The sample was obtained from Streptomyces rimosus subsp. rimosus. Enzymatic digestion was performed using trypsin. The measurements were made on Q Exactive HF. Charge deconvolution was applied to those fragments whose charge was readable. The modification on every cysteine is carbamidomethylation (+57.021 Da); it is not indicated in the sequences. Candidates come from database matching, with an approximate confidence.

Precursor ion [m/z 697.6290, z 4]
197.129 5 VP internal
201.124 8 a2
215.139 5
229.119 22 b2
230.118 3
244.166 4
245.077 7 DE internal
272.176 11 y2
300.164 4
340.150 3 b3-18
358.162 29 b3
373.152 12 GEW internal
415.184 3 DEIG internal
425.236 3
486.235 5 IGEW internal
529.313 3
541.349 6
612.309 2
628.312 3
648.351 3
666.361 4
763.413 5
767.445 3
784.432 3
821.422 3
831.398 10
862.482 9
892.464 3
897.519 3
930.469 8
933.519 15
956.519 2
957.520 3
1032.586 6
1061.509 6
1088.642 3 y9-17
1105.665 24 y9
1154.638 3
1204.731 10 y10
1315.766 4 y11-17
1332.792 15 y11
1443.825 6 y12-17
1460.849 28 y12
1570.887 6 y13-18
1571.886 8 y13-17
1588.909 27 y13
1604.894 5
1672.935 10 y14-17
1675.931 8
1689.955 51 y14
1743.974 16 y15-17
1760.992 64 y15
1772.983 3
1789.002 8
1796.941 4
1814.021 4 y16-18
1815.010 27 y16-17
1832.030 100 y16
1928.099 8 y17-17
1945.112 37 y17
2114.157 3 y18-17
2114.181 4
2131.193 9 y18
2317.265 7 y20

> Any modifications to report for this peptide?
Negative.

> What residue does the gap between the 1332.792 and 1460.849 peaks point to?
The step is 128.057; glutamine (Q) has residue mass 128.059 and matches it.

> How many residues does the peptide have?
The peptide is 24 residues long.

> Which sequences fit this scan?
LDEIGEWLAATQQQVPVRPVERPR
Posterior probability: 99%

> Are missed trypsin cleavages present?
None present.

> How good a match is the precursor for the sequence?
The expected m/z is 697.6280, making the error +1.5 ppm.

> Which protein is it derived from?
Nicotinate-nucleotide--dimethylbenzimidazole phosphoribosyltransferase (cobU1, A0ABY3Z9E9), residues 41 to 64.

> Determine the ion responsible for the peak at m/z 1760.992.
That's y15 at m/z 1760.992, in other words the last 15 residues (ATQQQVPVRPVERPR), charge 1+.